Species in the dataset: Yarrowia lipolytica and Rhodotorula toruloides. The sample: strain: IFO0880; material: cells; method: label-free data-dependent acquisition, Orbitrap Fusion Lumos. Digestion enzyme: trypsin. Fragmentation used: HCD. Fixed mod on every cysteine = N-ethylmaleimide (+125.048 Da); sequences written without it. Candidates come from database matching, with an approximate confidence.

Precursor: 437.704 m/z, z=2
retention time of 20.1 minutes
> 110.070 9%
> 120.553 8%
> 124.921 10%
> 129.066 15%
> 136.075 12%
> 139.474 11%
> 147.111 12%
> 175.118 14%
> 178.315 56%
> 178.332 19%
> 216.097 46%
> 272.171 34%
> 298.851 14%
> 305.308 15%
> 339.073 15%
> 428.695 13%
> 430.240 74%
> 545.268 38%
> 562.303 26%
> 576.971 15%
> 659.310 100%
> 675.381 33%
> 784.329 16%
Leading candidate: TNNDGTPR - 0.99
PTMs: none
Monoisotopic mass: 873.3941 Da
Explained intensity: 53%
Backbone bonds with an ion: 5 of 7
Measured neutral mass: 873.393 Da
Order not fixed by the main ion series: T1-N2, G5-T6
Fragment assignments: 175.12 (y1), 272.17 (y2), 430.24 (y4), 545.27 (y5), 659.31 (y6), 216.10 (b2), 428.70 (precursor-H2O++)